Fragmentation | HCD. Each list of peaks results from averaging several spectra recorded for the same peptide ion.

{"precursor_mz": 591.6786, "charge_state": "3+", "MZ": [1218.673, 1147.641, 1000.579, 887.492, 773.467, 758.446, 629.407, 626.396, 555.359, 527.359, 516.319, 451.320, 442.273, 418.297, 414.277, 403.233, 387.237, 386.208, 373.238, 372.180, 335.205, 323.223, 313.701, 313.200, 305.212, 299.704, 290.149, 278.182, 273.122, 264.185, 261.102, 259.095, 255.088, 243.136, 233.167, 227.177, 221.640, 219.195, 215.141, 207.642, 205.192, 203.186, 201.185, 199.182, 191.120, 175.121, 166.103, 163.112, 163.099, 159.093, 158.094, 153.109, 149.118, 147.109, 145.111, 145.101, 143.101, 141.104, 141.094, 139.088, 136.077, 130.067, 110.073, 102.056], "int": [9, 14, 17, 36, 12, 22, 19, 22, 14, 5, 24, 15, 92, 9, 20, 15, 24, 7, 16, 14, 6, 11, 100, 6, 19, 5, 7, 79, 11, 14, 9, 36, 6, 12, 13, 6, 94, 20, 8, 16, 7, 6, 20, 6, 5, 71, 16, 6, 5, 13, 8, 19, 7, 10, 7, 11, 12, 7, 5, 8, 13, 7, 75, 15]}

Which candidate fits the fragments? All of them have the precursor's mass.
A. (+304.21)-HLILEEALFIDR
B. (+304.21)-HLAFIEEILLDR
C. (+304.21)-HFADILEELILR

B fits best. A count of matched b and y ions gives 8 for A, 18 for B and 3 for C.

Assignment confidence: 0.99
Annotated peaks: 175.121 = y(1) | 290.149 = y(2) | 403.233 = y(3) | 516.319 = y(4) | 629.407 = y(5) | 758.446 = y(6) | 887.492 = y(7) | 1000.579 = y(8) | 1147.641 = y(9) | 1218.673 = y(10) | 442.273 = b(1) | 221.640 = b(1)^2 | 555.359 = b(2) | 278.182 = b(2)^2 | 626.396 = b(3) | 313.701 = b(3)^2 | 773.467 = b(4) | 387.237 = b(4)^2 | 158.094 = y(1)-NH3 | 273.122 = y(2)-NH3 | 386.208 = y(3)-NH3 | 414.277 = a(1) | 527.359 = a(2) | 199.182 = internal IL-CO | 215.141 = internal IE-CO | 227.177 = internal IL | 243.136 = internal IE | 259.095 = internal EE | 372.180 = internal IEE | 102.056 = imm. E | 110.073 = imm. H | 305.212 = tag ion